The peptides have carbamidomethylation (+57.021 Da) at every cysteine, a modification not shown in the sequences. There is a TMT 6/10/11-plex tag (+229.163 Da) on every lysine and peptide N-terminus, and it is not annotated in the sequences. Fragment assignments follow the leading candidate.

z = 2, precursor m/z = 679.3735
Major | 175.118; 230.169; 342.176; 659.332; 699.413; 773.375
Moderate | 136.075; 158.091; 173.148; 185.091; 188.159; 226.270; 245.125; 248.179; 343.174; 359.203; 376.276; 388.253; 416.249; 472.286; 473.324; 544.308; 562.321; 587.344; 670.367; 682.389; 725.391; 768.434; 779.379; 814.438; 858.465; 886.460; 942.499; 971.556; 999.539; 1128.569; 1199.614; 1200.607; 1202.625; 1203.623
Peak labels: 175.118 is y1 +R | 359.203 is y3 +PS | 472.286 is y4 +L | 699.413 is y6 +NL | 814.438 is y7 +N[+0.9840] | 942.499 is y8 +Q | 416.249 is b1 +W | 544.308 is b2 +Q | 659.332 is b3 +N[+0.9840] | 773.375 is b4 +N | 886.460 is b5 +L | 999.539 is b6 +L | 158.091 is y1-17 | 245.125 is y2-17 | 342.176 is y3-17 | 682.389 is y6-17 | 388.253 is a1 | 858.465 is a5 | 670.367 is p-18^2 | 185.091 is int(PS) | 230.169 is cleaved tag
Best hit: WQN[+0.9840]NLLPSR
Match confidence: 99%
Chemical formula: C58[13C]4H97N16[15N]O17; Theoretical neutral mass: 1356.7353 Da; Matched intensity: 73%; Bonds covered: 7 of 8; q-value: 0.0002; From protein: Small ribosomal subunit protein uS8 (RPS15A, P62244)

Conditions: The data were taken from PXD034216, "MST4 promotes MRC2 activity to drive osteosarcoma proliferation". Taxonomy: Homo sapiens. Conditions of this sample: strain: SaOS-2; material: osteosarcoma cells; tmt mix: MST4 overexpression and empty vector control, three replicates each. The peptides result from digestion with trypsin. Instrument and fragmentation method: Orbitrap Fusion, HCD.